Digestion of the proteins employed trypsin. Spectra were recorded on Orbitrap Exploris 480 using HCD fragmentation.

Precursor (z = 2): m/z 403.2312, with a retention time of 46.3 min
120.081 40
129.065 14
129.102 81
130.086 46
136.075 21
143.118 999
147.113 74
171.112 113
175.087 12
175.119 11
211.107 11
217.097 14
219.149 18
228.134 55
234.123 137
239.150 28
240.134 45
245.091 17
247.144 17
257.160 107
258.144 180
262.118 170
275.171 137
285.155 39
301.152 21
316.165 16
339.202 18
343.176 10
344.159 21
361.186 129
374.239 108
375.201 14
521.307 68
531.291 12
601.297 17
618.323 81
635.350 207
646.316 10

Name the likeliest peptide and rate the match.
GINFVQK 0.99

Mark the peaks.
143.12 [a2]; 635.35 [y5]; 258.14 [y2-17]; 262.12 [internal NF]; 275.17 [y2]; 234.12 [internal NF-28]; 361.19 [internal NFV]; 171.11 [b2]; 374.24 [y3]; 257.16 [a3]; 618.32 [y5-17]; 129.10 [y1-18]; 147.11 [y1]; 521.31 [y4]; 228.13 [internal IN]; 130.09 [y1-17]; 120.08 [Imm-F]; 285.16 [b3]; 219.15 [internal FV-28]; 247.14 [internal FV]; 375.20 [internal INF]; 531.29 [b5]

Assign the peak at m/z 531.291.
m/z 531.291 represents b5, namely the first 5 residues (GINFV), charge 1+.

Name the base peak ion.
The identity of the m/z 143.118 peak is a2: the first 2 residues (GI), charge 1+, minus CO.

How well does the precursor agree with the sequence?
From the calculated m/z, 403.2320, an error of -1.9 ppm follows.

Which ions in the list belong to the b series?
b2, b3 and b5.